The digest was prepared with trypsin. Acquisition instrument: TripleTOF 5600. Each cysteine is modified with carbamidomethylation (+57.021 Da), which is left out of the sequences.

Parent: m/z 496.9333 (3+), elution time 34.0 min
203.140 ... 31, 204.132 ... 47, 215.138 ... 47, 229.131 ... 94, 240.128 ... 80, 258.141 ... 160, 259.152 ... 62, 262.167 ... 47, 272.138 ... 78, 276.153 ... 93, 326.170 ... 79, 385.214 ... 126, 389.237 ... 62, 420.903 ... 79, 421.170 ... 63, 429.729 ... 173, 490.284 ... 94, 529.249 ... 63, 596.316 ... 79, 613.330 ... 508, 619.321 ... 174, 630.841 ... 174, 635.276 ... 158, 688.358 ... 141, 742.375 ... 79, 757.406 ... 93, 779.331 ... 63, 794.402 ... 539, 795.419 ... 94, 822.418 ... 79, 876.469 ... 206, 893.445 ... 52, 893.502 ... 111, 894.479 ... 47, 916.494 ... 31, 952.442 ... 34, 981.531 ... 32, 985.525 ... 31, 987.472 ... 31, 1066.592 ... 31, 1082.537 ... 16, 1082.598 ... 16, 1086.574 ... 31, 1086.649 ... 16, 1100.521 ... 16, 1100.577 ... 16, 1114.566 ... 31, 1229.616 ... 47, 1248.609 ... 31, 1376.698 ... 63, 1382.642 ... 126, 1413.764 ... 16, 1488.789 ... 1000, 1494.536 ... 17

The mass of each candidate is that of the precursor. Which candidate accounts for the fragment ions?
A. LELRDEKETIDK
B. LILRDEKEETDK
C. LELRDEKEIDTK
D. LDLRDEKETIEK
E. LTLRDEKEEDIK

Selected: D, LDLRDEKETIEK. The counts of b and y ions that match are 2 for A, 1 for B, 1 for C, 10 for D and 5 for E.

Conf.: high
Peak assignments: 276.153 y2+, 389.237 y3+, 490.284 y4+, 619.321 y5+, 876.469 y7+, 630.841 y10++, 688.358 y11++, 613.330 b5+, 742.375 b6+, 1100.577 b9+, 258.141 y2-H2O+, 429.729 y7-H2O++, 1082.537 b9-H2O+, 1488.789 prec+